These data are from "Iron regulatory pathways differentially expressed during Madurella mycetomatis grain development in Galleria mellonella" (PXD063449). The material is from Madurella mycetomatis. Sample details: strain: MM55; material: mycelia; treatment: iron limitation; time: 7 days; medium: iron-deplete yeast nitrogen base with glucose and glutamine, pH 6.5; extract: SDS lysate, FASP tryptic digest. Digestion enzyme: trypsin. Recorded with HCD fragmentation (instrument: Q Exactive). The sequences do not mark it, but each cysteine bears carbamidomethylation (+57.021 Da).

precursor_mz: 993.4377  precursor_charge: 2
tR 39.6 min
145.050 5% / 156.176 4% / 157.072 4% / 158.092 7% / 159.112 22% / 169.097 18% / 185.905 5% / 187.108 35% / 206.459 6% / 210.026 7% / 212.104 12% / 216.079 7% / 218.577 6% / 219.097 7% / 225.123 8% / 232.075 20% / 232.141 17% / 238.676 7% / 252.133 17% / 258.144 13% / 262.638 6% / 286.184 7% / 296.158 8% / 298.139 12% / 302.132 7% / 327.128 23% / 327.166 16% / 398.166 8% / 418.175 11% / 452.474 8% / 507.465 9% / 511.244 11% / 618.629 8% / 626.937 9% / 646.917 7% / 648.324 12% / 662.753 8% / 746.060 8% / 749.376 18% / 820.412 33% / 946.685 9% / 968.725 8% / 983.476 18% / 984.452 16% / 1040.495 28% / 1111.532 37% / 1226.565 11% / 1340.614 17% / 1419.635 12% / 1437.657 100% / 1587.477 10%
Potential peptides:
1. SVACMPNDAGYATSSIEGR | 99%
Mods: only the fixed ones; Formula: C80H128N24O31S2; Explained intensity: 65%; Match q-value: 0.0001; Organism: Madurella mycetomatis; Observed mass: 1984.861 Da; Order not shown by the fragments: S1-V2, S14-E17, G18-R19
Peaks accounted for: y1-17 (158.092), a2 (159.112), b2-18 (169.097), b2 (187.108), PN internal (212.104), AC internal (232.075), y2 (232.141), b3 (258.144), PND internal (327.128), PNDA internal (398.166), b4 (418.175), y6 (648.324), y7 (749.376), y8 (820.412), y9 (983.476), y10 (1040.495), y11 (1111.532), y12 (1226.565), y13 (1340.614), y14-18 (1419.635), y14 (1437.657)